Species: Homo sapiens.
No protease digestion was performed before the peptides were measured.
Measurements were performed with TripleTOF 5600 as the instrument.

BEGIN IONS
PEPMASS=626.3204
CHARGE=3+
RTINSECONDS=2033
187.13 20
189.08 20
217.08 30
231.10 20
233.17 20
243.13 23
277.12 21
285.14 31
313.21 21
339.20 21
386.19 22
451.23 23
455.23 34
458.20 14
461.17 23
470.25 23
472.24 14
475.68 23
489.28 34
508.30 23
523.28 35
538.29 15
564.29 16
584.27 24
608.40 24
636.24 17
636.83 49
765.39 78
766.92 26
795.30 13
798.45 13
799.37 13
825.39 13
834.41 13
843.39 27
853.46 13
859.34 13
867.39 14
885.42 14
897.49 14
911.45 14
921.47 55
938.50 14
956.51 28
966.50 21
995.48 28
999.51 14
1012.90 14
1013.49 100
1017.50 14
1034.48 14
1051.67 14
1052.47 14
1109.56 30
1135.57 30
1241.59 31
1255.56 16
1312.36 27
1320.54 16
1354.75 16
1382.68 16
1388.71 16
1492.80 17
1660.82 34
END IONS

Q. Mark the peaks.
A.
m/z 489.28: y4
m/z 765.39: y6 +EF
m/z 921.47: y8 +GV
m/z 636.83: y11 2+ +HTI
m/z 766.92: y13 2+ +LF
m/z 217.08: b2 +DT
m/z 843.39: b7
m/z 1013.49: b9 +IG
m/z 472.24: y4-NH3
m/z 825.39: b7-H2O
m/z 995.48: b9-H2O
m/z 189.08: a2

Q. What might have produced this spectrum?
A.
1) DTQLFHTIGVEFLNKD (very strong, 99%)

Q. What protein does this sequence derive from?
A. Ras-related protein Rab-9A (RAB9A, P51151), residues 33 to 48.

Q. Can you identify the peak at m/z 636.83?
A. mz=636.83; ion=y11 2+; description=the last 11 residues (HTIGVEFLNKD), charge 2+